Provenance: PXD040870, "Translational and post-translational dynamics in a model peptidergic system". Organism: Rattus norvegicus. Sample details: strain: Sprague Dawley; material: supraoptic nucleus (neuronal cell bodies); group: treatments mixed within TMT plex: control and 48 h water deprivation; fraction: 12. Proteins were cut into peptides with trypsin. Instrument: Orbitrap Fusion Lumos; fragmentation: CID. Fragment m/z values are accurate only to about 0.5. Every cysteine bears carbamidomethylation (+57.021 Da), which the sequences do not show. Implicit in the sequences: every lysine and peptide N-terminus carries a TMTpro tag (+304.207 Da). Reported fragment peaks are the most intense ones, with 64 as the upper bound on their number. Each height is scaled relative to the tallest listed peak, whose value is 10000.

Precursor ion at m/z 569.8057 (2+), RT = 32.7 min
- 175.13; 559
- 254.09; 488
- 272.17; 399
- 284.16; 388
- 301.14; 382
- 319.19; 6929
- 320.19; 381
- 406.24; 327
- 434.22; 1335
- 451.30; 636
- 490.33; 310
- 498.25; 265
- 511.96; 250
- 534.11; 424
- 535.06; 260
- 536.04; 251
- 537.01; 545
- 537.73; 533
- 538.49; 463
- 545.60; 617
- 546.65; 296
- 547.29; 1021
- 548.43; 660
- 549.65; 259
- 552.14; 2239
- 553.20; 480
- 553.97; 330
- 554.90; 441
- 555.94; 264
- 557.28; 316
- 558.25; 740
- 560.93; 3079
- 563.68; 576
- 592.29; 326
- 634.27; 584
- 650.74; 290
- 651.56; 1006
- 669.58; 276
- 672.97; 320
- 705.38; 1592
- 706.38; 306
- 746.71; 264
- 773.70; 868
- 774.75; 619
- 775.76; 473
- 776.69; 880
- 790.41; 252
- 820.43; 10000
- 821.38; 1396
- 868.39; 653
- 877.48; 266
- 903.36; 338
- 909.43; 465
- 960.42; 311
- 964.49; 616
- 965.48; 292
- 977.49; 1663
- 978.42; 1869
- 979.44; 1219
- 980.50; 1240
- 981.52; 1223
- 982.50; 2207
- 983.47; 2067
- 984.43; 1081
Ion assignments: 175.13 is y1, 319.19 is y3, 592.29 is y6, 547.29 is b2, 634.27 is b3, 820.43 is b5, 877.48 is b6, 964.49 is b7, 301.14 is y3-H2O, 406.24 is a1, 434.22 is y4 or b1, 705.38 is y7 or b4, 560.93 is parent-H2O 2+, 821.38 is b5 M+1, 965.48 is b7 M+1
Interpretation: ELSADGSR
Confidence: confident, 99%
Modified residues: only the fixed ones
Elemental formula: C40[13C]7H80N12[15N]2O18
Calculated mass: 1137.5951 Da
Mass error: +1.6 ppm
Backbone bonds with an ion: 5 of 7
Species: Rattus norvegicus
Precursor neutral mass: 1137.597 Da
Residues whose order the peaks leave open: E1-L2, A4-D5